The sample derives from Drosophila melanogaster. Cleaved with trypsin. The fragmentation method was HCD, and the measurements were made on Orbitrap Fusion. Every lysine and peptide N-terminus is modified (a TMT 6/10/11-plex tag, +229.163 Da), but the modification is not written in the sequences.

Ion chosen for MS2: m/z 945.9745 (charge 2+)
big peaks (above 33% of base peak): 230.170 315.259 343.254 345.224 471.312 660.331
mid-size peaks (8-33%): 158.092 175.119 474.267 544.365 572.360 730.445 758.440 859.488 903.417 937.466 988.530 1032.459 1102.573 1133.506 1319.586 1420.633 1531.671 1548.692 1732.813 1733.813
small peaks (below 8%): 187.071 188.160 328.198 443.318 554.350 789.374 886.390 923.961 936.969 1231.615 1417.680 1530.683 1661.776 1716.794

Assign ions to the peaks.
tag ion 230.17, b1 343.25, b2 471.31, a1 315.26, y6 660.33, y3 345.22, y1 175.12, b3 572.36, y4 474.27, y8 903.42, y10 1133.51, y13 1548.69, y12 1420.63, b4 758.44, y11 1319.59, b6 988.53, b5 859.49, precursor-NH3++ 937.47, a3 544.37, y13-NH3 1531.67, y1-NH3 158.09, a4 730.45, y9 1032.46, b7 1102.57, y8-NH3 886.39, y3-NH3 328.20, a2 443.32, b8 1231.62, y7 789.37, precursor-H2O++ 936.97, b3-H2O 554.35, y13-H2O 1530.68, b10 1417.68, internal EG 187.07

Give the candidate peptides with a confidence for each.
IQTWTENEGEEGLR
Reliability: confident, 99%

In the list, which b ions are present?
b1, b2, b3, b4, b5, b6, b7, b8 and b10.

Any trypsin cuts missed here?
No missed sites.